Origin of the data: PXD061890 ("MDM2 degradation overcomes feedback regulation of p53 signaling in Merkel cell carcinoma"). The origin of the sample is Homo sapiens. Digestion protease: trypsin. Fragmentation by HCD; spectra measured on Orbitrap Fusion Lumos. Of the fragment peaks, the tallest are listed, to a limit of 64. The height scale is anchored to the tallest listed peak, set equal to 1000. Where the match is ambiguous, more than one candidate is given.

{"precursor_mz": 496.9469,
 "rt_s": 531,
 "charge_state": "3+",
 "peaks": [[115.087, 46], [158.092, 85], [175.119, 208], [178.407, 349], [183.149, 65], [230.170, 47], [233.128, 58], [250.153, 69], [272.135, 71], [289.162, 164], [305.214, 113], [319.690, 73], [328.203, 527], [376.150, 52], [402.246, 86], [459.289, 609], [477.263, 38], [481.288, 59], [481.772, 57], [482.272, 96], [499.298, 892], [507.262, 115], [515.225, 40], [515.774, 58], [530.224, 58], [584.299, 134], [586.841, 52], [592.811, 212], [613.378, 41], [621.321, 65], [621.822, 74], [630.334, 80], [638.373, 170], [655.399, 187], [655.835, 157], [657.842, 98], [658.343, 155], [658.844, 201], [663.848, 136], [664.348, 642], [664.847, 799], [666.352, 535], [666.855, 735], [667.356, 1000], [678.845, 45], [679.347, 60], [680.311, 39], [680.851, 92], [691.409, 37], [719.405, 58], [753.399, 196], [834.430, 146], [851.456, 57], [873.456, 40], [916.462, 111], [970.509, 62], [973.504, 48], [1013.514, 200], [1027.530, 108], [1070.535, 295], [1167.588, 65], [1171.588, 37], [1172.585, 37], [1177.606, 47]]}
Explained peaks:
175.119	y1
289.162	y3
402.246	y4
499.298	y5
250.153	y5++
655.399	y6
328.203	y6++
515.774	y9++
459.289	b2
719.405	b4
834.430	b5
158.092	y1-NH3
272.135	y3-NH3
482.272	y5-NH3
638.373	y6-NH3
319.690	y6-NH3++
753.399	y7-NH3
916.462	y8-NH3
1013.514	y9-NH3
507.262	y9-NH3++
1070.535	y10-NH3
973.504	b6-NH3
691.409	a4
376.150	int. PYD
305.214	intact tag
Candidate peptides:
1. [TMTpro]-PGPYDRPIGGR, 0.99
Modifications: a TMTpro tag on the N-terminus
Molecular formula: C60[13C]7H106N18[15N]2O18
Theoretical neutral mass: 1487.8170 Da
Error: +1.3 ppm
Explained intensity: 41%
Bonds covered: 7 of 10
From protein: Heterogeneous nuclear ribonucleoprotein H3 (HNRNPH3, P31942)
Residues: 111-121